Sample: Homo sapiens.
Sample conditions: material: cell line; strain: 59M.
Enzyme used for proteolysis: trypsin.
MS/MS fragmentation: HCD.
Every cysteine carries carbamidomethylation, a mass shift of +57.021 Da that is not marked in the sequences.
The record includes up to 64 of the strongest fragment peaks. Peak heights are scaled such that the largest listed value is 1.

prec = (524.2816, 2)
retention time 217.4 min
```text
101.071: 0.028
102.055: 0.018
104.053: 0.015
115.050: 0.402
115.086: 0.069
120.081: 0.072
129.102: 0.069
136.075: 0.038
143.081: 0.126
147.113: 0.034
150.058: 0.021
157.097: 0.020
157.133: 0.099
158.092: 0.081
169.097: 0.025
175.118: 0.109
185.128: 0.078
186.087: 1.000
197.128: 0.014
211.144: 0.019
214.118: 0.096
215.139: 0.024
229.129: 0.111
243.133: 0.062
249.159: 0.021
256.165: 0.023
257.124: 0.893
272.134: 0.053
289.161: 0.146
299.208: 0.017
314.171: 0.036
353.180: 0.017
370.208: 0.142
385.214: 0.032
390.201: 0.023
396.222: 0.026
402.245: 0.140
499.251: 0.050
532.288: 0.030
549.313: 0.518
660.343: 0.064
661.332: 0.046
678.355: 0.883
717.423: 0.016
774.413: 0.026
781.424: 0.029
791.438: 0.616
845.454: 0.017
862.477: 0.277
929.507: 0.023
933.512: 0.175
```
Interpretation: [Carbamyl]-AAALEFLNR
P(correct): 0.99
PTMs: carbamylation on the N-terminus
Elemental formula: C46H74N14O14
Calculated mass: 1046.5509 Da
Error: -2.1 ppm
Explained intensity: 93%
From protein: Stress-induced-phosphoprotein 1 (STIP1, P31948)
Location: 79-87
Species: Homo sapiens
Order not fixed by the main ion series: none
Marked peaks:
y1 +R: 175.118
y2 +N: 289.161
y3 +L: 402.245
y4 +F: 549.313
y5 +E: 678.355
y6 +L: 791.438
y6^2+: 396.222
y7 +A: 862.477
y8 +A: 933.512
b1 +[Carbamyl]-A: 115.050
b2 +A: 186.087
b3 +A: 257.124
b4 +L: 370.208
b5 +E: 499.251
y2-NH3: 272.134
y3-NH3: 385.214
y4-NH3: 532.288
y5-H2O: 660.343
y5-NH3: 661.332
y6-NH3: 774.413
y7-NH3: 845.454
a2: 158.092
a3: 229.129
int(AA-CO): 115.086
int(AA): 143.081
int(AL-CO): 157.133
int(AL): 185.128
int(LE-CO): 215.139
int(LE): 243.133
int(AAL): 256.165
int(ALE): 314.171
int(LEF): 390.201
imm(E): 102.055
imm(F): 120.081